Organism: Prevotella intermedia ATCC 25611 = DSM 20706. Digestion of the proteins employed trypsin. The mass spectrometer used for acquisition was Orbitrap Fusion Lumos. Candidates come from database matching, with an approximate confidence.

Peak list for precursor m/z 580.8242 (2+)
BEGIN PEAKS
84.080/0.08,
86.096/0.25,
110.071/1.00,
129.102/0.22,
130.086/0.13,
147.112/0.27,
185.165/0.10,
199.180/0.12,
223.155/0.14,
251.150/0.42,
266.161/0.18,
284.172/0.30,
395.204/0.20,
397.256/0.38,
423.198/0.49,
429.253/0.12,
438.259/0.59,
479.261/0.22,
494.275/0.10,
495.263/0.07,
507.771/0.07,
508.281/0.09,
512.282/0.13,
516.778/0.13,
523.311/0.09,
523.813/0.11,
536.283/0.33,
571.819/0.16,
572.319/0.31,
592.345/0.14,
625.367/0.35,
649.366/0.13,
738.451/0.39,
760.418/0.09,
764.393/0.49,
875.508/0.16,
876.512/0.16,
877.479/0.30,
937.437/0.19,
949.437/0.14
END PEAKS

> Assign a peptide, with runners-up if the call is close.
N[Deamidated]GIHIIDLHK (99%)

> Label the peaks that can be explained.
imm K-NH3 (84.08), imm L/I (86.10), imm H (110.07), y1-H2O (129.10), y1-NH3 (130.09), y1 (147.11), IH-CO internal (223.16), IH internal (251.15), y2-H2O (266.16), y2 (284.17), a4 (395.20), y3 (397.26), b4 (423.20), y7-H2O++ (429.25), y7++ (438.26), HIID internal (479.26), y4-H2O (494.28), b9++ (507.77), y4 (512.28), y9++ (523.31), y9++ 13C (523.81), b5 (536.28), precursor-H2O++ (571.82), y5 (625.37), b6 (649.37), y6 (738.45), b7 (764.39), y7 (875.51), y7 13C (876.51), b8 (877.48)

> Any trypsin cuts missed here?
Missed cleavages: none.

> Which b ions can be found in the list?
b4, b5, b6, b7, b8 and b9.

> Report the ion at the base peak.
m/z 110.071 is labelled imm H, which refers to the immonium ion of histidine.

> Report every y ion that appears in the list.
y1, y2, y3, y4, y5, y6, y7 and y9.